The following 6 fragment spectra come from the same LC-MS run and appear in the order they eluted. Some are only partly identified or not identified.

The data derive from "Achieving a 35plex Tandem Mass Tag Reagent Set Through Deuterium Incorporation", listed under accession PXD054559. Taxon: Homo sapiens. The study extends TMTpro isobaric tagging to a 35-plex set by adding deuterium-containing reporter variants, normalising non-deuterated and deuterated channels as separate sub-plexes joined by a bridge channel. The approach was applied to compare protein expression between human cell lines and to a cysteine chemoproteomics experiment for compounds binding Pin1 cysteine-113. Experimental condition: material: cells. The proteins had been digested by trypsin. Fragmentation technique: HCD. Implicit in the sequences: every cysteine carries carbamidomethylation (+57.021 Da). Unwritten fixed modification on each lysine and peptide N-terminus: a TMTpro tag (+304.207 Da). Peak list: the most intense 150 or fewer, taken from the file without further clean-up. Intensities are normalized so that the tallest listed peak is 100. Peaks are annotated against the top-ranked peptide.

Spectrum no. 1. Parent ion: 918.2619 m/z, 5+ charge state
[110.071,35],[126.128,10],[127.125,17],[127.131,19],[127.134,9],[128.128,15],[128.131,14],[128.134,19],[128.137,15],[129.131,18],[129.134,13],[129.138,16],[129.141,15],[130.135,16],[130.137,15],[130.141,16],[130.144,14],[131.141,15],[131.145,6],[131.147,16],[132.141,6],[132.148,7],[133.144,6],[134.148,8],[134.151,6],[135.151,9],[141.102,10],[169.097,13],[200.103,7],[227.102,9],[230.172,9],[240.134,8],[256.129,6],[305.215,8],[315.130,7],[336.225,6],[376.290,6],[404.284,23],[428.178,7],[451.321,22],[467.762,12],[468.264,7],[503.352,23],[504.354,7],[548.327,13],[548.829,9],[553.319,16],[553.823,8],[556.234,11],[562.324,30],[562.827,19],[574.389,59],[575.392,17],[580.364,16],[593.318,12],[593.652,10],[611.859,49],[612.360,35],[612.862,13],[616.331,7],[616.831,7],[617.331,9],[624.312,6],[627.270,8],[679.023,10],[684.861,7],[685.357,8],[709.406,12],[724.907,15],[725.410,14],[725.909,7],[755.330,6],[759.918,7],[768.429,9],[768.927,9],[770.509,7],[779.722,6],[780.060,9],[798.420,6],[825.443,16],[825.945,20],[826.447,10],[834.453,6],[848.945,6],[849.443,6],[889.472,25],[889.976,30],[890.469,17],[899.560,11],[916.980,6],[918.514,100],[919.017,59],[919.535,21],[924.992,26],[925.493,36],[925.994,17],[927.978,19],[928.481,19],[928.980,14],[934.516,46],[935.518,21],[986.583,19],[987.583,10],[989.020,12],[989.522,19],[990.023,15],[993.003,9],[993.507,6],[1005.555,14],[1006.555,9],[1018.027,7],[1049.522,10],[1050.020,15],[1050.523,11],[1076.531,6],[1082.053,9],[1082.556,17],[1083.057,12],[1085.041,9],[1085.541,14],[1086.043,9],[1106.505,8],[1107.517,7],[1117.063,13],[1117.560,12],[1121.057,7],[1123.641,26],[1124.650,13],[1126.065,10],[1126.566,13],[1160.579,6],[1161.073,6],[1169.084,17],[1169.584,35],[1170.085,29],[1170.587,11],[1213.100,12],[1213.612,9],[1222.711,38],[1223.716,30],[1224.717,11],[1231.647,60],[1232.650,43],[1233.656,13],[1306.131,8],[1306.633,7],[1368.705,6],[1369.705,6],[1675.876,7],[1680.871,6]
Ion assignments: y1 (451.321) | y2 (580.364) | y3 (709.406) | y5 (934.516) | y5 2+ (467.762) | y6 (1005.555) | y8 (1231.647) | y8 2+ (616.331) | y9 (1368.705) | y9 2+ (684.861) | y11 2+ (798.420) | y12 2+ (848.945) | y14 2+ (927.978) | y16 2+ (1050.020) | y17 2+ (1085.541) | y18 2+ (1121.057) | y19 2+ (1169.584) | y19 3+ (780.060) | y20 2+ (1213.100) | y22 2+ (1306.131) | b1 (404.284) | b2 (503.352) | b3 (574.389) | b5 (770.509) | b6 (899.560) | b7 (986.583) | b8 (1123.641) | b8 2+ (562.324) | b9 (1222.711) | b9 2+ (611.859) | b11 2+ (724.907) | b12 2+ (768.429) | b13 2+ (825.443) | b14 2+ (889.472) | b15 2+ (924.992) | b16 2+ (989.020) | b18 2+ (1082.053) | y17-H2O 2+ (1076.531) | y19-H2O 2+ (1160.579) | b8-H2O 2+ (553.319) | b19-NH3 2+ (1117.063) | a1 (376.290) | int AP-CO (141.102) | int AP (169.097) | int QA (200.103) | int PE (227.102) | int PAA (240.134) | int SPA (256.129) | int QGE (315.130) | int PESN (428.178) | int PESNQ (556.234) | int PESNQA (627.270) | imm H (110.071) | cleaved tag (305.215) | tag reporter (126.128) | tag reporter (127.125) | tag reporter (127.131) | tag reporter (127.134) | tag reporter (128.128) | tag reporter (128.131) | tag reporter (128.134) | tag reporter (128.137) | tag reporter (129.131) | tag reporter (129.134) | tag reporter (129.138) | tag reporter (129.141) | tag reporter (130.135) | tag reporter (130.137) | tag reporter (130.141) | tag reporter (130.144) | tag reporter (131.141) | tag reporter (131.145) | tag reporter (131.147) | tag reporter (132.141) | tag reporter (132.148) | tag reporter (133.144) | tag reporter (134.148) | tag reporter (134.151) | tag reporter (135.151) | y5 2+ 13C (468.264) | b2 13C (504.354) | b8-H2O 2+ 13C (553.823) | b8 2+ 13C (562.827) | b3 13C (575.392) | b9 2+ 13C (612.360) | b9 2+ 13C2 (612.862) | y8 2+ 13C (616.831) | y8 2+ 13C2 (617.331) | y9 2+ 13C (685.357) | b11 2+ 13C (725.410) | b11 2+ 13C2 (725.909) | b12 2+ 13C (768.927) | b13 2+ 13C (825.945) | b13 2+ 13C2 (826.447) | y12 2+ 13C (849.443) | b14 2+ 13C (889.976) | b15 2+ 13C (925.493) | b15 2+ 13C2 (925.994) | y14 2+ 13C (928.481) | y14 2+ 13C2 (928.980) | y5 13C (935.518) | b7 13C (987.583) | b16 2+ 13C (989.522) | b16 2+ 13C2 (990.023) | y6 13C (1006.555) | y16 2+ 13C (1050.523) | b18 2+ 13C (1082.556) | b18 2+ 13C2 (1083.057) | y17 2+ 13C (1086.043) | b19-NH3 2+ 13C (1117.560) | b8 13C (1124.650) | y19-H2O 2+ 13C (1161.073) | y19 2+ 13C (1170.085) | y19 2+ 13C2 (1170.587) | y20 2+ 13C (1213.612) | b9 13C (1223.716) | b9 13C2 (1224.717) | y8 13C (1232.650) | y8 13C2 (1233.656) | y22 2+ 13C (1306.633) | y9 13C (1369.705)
ID: VVAPVESHVPESNQAQGESPAAN[Deamidated]EGTTVQHPEAPQEEK - 60%; else VVAPVESHVPESNQAQGESPAANEGTTVQHPEAPQEEK as its M+1 isotope - 10%; else VVAPVESHVPESNQAQ[Deamidated]GESPAANEGTTVQHPEAPQEEK - 5%

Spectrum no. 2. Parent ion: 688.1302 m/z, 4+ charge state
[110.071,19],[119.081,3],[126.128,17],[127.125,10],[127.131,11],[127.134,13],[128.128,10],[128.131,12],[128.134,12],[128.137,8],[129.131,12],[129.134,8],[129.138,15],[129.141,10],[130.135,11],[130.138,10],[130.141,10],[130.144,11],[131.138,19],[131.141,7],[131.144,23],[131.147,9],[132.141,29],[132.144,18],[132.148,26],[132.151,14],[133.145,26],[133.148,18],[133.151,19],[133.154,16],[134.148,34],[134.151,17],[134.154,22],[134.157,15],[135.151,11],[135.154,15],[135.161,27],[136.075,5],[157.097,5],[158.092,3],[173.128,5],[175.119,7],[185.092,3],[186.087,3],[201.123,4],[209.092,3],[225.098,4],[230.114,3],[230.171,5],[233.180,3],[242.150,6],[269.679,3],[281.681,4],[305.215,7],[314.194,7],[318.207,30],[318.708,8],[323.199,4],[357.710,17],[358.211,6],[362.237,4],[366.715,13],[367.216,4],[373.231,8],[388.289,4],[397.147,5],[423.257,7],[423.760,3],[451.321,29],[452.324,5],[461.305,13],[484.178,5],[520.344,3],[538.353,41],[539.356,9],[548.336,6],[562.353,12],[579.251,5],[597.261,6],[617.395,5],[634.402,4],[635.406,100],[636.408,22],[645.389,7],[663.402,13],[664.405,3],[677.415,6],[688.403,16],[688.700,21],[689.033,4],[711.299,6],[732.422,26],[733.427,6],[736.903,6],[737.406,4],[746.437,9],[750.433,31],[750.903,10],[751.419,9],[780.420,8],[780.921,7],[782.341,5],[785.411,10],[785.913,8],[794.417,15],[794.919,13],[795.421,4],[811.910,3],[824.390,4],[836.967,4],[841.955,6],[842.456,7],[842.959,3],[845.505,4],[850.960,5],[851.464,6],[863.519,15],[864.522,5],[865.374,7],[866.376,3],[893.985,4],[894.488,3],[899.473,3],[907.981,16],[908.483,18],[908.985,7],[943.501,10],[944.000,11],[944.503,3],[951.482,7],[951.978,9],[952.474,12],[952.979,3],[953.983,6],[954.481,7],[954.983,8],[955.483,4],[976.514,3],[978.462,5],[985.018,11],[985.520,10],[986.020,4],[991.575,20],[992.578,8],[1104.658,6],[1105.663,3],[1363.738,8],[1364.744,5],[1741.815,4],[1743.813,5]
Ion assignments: y1 (451.321) | y2 (538.353) | y2 2+ (269.679) | y3 (635.406) | y3 2+ (318.207) | b1 (362.237) | b2 (461.305) | b3 (562.353) | b4 (663.402) | b5 (750.433) | b6 (863.519) | b7 (991.575) | b8 (1104.658) | b11 (1363.738) | b12 2+ (750.903) | b13 2+ (794.417) | b14 2+ (850.960) | b15 2+ (907.981) | b16 2+ (943.501) | y2-H2O (520.344) | y3-H2O (617.395) | y4-NH3 (746.437) | y4-H2O 2+ (373.231) | b4-H2O (645.389) | b5-H2O (732.422) | b6-H2O (845.505) | b13-H2O 2+ (785.411) | b14-H2O 2+ (841.955) | b14-NH3 2+ (842.456) | b15-NH3 2+ (899.473) | b17-H2O 2+ (985.018) | int PS-CO (157.097) | int NA-CO (158.092) | int VT-CO (173.128) | int PS (185.092) | int NA (186.087) | int VT (201.123) | int HS (225.098) | int TQ (230.114) | int LQ (242.150) | int SGDH (397.147) | imm H (110.071) | cleaved tag (305.215) | tag reporter (126.128) | tag reporter (127.125) | tag reporter (127.131) | tag reporter (127.134) | tag reporter (128.128) | tag reporter (128.131) | tag reporter (128.134) | tag reporter (128.137) | tag reporter (129.131) | tag reporter (129.134) | tag reporter (129.138) | tag reporter (129.141) | tag reporter (130.135) | tag reporter (130.138) | tag reporter (130.141) | tag reporter (130.144) | tag reporter (131.138) | tag reporter (131.141) | tag reporter (131.144) | tag reporter (131.147) | tag reporter (132.141) | tag reporter (132.144) | tag reporter (132.148) | tag reporter (132.151) | tag reporter (133.145) | tag reporter (133.148) | tag reporter (133.151) | tag reporter (133.154) | tag reporter (134.148) | tag reporter (134.151) | tag reporter (134.154) | tag reporter (134.157) | tag reporter (135.151) | tag reporter (135.154) | tag reporter (135.161) | y3 2+ 13C (318.708) | y1 13C (452.324) | y2 13C (539.356) | y3 13C (636.408) | b4 13C (664.405) | b5-H2O 13C (733.427) | b13-H2O 2+ 13C (785.913) | b13 2+ 13C (794.919) | b13 2+ 13C2 (795.421) | b14-NH3 2+ 13C (842.959) | b14 2+ 13C (851.464) | b6 13C (864.522) | b15 2+ 13C (908.483) | b15 2+ 13C2 (908.985) | b16 2+ 13C (944.000) | b16 2+ 13C2 (944.503) | b17-H2O 2+ 13C (985.520) | b17-H2O 2+ 13C2 (986.020) | b7 13C (992.578) | b8 13C (1105.663) | b11 13C (1364.744)
ID: GVTTSLQISGDHSINATQPSK - 99%
PTMs: only the fixed ones | Error: +0.5 ppm | Backbone bonds with an ion: 17 of 20 | Organism: Homo sapiens

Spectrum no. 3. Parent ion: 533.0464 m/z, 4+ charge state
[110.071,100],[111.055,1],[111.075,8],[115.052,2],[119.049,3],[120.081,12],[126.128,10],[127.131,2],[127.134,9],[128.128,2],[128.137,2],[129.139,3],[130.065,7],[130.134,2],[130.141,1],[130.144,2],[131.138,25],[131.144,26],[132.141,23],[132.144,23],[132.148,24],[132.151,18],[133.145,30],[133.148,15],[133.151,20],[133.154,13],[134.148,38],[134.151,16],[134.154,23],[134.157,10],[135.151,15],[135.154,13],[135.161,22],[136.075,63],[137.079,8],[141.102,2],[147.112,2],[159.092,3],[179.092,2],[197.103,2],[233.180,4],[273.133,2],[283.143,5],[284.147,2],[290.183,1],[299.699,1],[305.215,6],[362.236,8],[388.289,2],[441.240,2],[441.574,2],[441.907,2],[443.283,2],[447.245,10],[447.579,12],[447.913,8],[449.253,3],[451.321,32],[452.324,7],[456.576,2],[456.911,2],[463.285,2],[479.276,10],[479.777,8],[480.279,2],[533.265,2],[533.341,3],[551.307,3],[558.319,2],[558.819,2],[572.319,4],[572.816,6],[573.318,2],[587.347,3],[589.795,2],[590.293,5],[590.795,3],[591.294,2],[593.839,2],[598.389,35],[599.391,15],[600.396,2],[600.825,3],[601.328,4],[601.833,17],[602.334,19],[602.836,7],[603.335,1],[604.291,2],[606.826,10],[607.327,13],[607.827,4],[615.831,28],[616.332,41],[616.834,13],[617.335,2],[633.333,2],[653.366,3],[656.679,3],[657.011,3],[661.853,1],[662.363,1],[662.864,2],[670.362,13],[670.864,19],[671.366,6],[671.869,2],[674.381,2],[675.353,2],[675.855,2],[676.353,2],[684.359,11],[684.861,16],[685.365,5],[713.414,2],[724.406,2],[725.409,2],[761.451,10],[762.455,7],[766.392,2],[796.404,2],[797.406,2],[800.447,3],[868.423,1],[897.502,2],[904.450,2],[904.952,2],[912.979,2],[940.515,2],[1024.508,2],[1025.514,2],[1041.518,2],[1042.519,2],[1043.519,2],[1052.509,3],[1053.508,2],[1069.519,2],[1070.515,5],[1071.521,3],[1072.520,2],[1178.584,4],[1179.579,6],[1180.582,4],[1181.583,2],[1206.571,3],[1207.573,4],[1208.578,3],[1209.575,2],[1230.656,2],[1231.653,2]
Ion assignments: y1 (451.321) | y2 (598.389) | y2 2+ (299.699) | y3 (761.451) | b1 (362.236) | b3 (587.347) | b6 2+ (479.276) | b7 2+ (572.319) | b8 (1230.656) | b8 2+ (615.831) | b9 2+ (684.359) | b9 3+ (456.576) | b6-NH3 (940.515) | b8-H2O 2+ (606.826) | b9-H2O 2+ (675.353) | imm H (110.071) | imm F (120.081) | imm Y (136.075) | imm W (159.092) | cleaved tag (305.215) | tag reporter (126.128) | tag reporter (127.131) | tag reporter (127.134) | tag reporter (128.128) | tag reporter (128.137) | tag reporter (129.139) | tag reporter (130.134) | tag reporter (130.141) | tag reporter (130.144) | tag reporter (131.138) | tag reporter (131.144) | tag reporter (132.141) | tag reporter (132.144) | tag reporter (132.148) | tag reporter (132.151) | tag reporter (133.145) | tag reporter (133.148) | tag reporter (133.151) | tag reporter (133.154) | tag reporter (134.148) | tag reporter (134.151) | tag reporter (134.154) | tag reporter (134.157) | tag reporter (135.151) | tag reporter (135.154) | tag reporter (135.161) | imm H 13C (111.075) | imm Y 13C (137.079) | y1 13C (452.324) | b9 3+ 13C (456.911) | b6 2+ 13C (479.777) | b6 2+ 13C2 (480.279) | b7 2+ 13C (572.816) | b7 2+ 13C2 (573.318) | y2 13C (599.391) | y2 13C2 (600.396) | b8-H2O 2+ 13C (607.327) | b8-H2O 2+ 13C2 (607.827) | b8 2+ 13C (616.332) | b8 2+ 13C2 (616.834) | b8 2+ 13C3 (617.335) | b9-H2O 2+ 13C (675.855) | b9-H2O 2+ 13C2 (676.353) | b9 2+ 13C (684.861) | b9 2+ 13C2 (685.365) | y3 13C (762.455) | b8 13C (1231.653)
ID: GPQVRDWSHYFK as its M+1 isotope - 99%
PTMs: only the fixed ones | Backbone bonds with an ion: 8 of 11 | Organism: Homo sapiens

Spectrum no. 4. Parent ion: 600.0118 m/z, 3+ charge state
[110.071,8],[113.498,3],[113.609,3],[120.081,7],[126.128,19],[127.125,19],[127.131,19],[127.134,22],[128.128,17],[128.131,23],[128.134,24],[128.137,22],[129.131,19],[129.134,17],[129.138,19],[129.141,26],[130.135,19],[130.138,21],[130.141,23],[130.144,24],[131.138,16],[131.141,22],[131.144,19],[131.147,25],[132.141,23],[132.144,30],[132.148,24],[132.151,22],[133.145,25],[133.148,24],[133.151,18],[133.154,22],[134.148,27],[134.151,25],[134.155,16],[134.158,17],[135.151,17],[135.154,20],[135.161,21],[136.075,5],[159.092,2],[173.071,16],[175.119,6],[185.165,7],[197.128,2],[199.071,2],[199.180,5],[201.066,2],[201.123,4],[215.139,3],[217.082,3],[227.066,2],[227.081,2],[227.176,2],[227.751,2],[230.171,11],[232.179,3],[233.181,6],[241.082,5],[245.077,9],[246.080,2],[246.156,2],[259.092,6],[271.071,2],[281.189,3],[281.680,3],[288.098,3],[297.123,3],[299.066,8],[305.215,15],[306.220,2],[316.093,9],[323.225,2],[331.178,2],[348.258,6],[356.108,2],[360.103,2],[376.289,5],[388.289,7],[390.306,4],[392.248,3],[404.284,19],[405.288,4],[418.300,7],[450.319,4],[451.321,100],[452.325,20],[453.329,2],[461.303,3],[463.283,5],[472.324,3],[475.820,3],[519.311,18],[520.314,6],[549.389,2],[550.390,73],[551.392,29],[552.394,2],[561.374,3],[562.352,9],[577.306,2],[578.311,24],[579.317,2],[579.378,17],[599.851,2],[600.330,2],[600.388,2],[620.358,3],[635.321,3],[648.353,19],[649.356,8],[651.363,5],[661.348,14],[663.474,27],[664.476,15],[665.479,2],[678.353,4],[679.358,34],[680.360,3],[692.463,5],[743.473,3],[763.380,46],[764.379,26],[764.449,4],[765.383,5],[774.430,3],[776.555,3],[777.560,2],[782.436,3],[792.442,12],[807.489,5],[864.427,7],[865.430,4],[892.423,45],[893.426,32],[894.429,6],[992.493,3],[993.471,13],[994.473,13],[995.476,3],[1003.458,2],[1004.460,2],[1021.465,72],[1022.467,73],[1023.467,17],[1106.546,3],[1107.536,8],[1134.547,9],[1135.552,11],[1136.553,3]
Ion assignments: y1 (451.321) | y2 (550.390) | y3 (663.474) | y4 (776.555) | b1 (404.284) | b2 (519.311) | b3 (648.353) | b4 (763.380) | b5 (892.423) | b6 (1021.465) | b7 (1134.547) | b6-H2O (1003.458) | a1 (376.289) | a3 (620.358) | a5 (864.427) | a6 (993.471) | int II-CO (199.180) | int DE-CO (217.082) | int DE-H2O (227.066) | int II (227.176) | int EE-H2O (241.082) | int DE (245.077) | int EE (259.092) | int DED (360.103) | cleaved tag (305.215) | tag reporter (126.128) | tag reporter (127.125) | tag reporter (127.131) | tag reporter (127.134) | tag reporter (128.128) | tag reporter (128.131) | tag reporter (128.134) | tag reporter (128.137) | tag reporter (129.131) | tag reporter (129.134) | tag reporter (129.138) | tag reporter (129.141) | tag reporter (130.135) | tag reporter (130.138) | tag reporter (130.141) | tag reporter (130.144) | tag reporter (131.138) | tag reporter (131.141) | tag reporter (131.144) | tag reporter (131.147) | tag reporter (132.141) | tag reporter (132.144) | tag reporter (132.148) | tag reporter (132.151) | tag reporter (133.145) | tag reporter (133.148) | tag reporter (133.151) | tag reporter (133.154) | tag reporter (134.148) | tag reporter (134.151) | tag reporter (134.155) | tag reporter (134.158) | tag reporter (135.151) | tag reporter (135.154) | tag reporter (135.161) | int DE 13C (246.080) | cleaved tag 13C (306.220) | b1 13C (405.288) | y1 13C (452.325) | y1 13C2 (453.329) | b2 13C (520.314) | y2 13C (551.392) | y2 13C2 (552.394) | b3 13C (649.356) | y3 13C (664.476) | y3 13C2 (665.479) | b4 13C (764.379) | b4 13C2 (765.383) | y4 13C (777.560) | a5 13C (865.430) | b5 13C (893.426) | b5 13C2 (894.429) | a6 13C (994.473) | a6 13C2 (995.476) | b6-H2O 13C (1004.460) | b6 13C (1022.467) | b6 13C2 (1023.467) | b7 13C (1135.552) | b7 13C2 (1136.553)
ID: VDEDEEIIVK as its M+1 isotope - 99%
PTMs: only the fixed ones | Backbone bonds with an ion: 9 of 9 | Organism: Homo sapiens

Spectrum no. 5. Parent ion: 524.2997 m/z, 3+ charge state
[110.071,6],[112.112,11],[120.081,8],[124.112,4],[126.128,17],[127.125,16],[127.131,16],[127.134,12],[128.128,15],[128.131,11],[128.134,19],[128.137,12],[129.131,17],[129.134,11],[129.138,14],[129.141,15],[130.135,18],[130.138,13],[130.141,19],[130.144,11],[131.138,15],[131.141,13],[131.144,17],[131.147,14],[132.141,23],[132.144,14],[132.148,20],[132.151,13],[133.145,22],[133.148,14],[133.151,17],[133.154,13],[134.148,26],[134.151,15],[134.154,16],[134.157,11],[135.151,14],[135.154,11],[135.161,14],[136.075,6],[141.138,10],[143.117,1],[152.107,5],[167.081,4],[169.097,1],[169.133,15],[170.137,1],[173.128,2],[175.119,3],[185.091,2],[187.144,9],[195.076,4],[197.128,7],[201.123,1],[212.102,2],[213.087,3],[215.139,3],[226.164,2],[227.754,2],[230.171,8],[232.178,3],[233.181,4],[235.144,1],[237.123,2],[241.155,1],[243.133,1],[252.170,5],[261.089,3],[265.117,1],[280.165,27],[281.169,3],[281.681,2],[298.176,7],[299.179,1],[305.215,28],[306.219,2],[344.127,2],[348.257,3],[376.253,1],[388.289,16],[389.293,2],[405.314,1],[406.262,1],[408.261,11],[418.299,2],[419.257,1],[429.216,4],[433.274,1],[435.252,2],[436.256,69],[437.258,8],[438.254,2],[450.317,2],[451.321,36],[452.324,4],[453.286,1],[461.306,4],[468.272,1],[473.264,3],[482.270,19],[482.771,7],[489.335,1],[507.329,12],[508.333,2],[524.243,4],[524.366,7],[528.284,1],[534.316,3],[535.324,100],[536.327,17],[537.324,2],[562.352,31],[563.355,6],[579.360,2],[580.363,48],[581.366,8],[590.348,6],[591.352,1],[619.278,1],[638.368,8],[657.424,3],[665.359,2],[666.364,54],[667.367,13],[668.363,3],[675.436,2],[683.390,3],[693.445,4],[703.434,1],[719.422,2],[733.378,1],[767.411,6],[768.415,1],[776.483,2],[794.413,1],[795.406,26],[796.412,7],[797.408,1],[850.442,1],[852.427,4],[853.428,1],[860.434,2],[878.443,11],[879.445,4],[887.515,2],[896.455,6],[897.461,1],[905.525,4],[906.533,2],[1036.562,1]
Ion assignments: y1 (451.321) | y1 2+ (226.164) | y2 (580.363) | y3 (693.445) | y4 (776.483) | y5 (905.525) | y6 (1036.562) | b1 (436.256) | b2 (535.324) | b3 (666.364) | b4 (795.406) | b5 (878.443) | y2-H2O (562.352) | y2-H2O 2+ (281.681) | y3-H2O (675.436) | y5-H2O (887.515) | b5-H2O (860.434) | a1 (408.261) | a2 (507.329) | a3 (638.368) | a4 (767.411) | a5 (850.442) | int T[Dehydrated]I-CO (169.133) | int ET[Dehydrated]-CO (185.091) | int ET[Dehydrated]-H2O (195.076) | int T[Dehydrated]I (197.128) | int ET[Dehydrated] (213.087) | int IE-CO (215.139) | int IE (243.133) | int ME (261.089) | int MET[Dehydrated] (344.127) | cleaved tag (305.215) | tag reporter (126.128) | tag reporter (127.125) | tag reporter (127.131) | tag reporter (127.134) | tag reporter (128.128) | tag reporter (128.131) | tag reporter (128.134) | tag reporter (128.137) | tag reporter (129.131) | tag reporter (129.134) | tag reporter (129.138) | tag reporter (129.141) | tag reporter (130.135) | tag reporter (130.138) | tag reporter (130.141) | tag reporter (130.144) | tag reporter (131.138) | tag reporter (131.141) | tag reporter (131.144) | tag reporter (131.147) | tag reporter (132.141) | tag reporter (132.144) | tag reporter (132.148) | tag reporter (132.151) | tag reporter (133.145) | tag reporter (133.148) | tag reporter (133.151) | tag reporter (133.154) | tag reporter (134.148) | tag reporter (134.151) | tag reporter (134.154) | tag reporter (134.157) | tag reporter (135.151) | tag reporter (135.154) | tag reporter (135.161) | int T[Dehydrated]I-CO 13C (170.137) | cleaved tag 13C (306.219) | b1 13C (437.258) | y1 13C (452.324) | a2 13C (508.333) | b2 13C (536.327) | y2-H2O 13C (563.355) | y2 13C (581.366) | b3 13C (667.367) | a4 13C (768.415) | b4 13C (796.412) | b5 13C (879.445) | y5 13C (906.533)
ID: MVMET[Dehydrated]IEK - 90%
PTMs: dehydration on T5 | Error: +1.1 ppm | Backbone bonds with an ion: 7 of 7 | Organism: Homo sapiens

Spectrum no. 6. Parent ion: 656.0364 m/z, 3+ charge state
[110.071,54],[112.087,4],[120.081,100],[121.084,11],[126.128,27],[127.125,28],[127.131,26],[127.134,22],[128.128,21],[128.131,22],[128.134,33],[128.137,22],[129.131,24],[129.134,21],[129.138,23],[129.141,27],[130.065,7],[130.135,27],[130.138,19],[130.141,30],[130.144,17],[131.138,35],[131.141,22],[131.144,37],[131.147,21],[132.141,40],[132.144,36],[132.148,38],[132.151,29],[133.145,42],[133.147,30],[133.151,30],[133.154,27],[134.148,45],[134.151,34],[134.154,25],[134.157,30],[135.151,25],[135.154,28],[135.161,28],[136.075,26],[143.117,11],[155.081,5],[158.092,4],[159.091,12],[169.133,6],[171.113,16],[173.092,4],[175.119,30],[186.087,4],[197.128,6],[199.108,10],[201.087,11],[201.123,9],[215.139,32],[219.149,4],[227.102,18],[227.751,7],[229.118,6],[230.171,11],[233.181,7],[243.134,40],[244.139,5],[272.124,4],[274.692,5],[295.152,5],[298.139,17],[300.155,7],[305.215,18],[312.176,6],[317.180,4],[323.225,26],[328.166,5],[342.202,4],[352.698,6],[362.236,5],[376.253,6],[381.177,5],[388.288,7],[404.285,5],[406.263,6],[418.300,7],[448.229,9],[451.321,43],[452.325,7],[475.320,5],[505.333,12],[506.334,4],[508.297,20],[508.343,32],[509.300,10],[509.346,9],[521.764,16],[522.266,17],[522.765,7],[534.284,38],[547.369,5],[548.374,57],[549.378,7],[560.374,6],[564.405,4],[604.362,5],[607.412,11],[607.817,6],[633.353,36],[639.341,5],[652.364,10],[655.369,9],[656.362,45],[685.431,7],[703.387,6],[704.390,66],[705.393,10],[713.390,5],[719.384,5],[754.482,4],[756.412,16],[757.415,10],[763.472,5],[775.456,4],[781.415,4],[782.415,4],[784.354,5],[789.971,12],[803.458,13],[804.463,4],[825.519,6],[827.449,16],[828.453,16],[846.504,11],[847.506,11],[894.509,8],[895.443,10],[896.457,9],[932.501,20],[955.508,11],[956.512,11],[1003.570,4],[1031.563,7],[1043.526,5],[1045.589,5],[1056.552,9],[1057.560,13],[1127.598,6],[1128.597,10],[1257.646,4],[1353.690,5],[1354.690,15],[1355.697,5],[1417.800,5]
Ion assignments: none made
ID: unassigned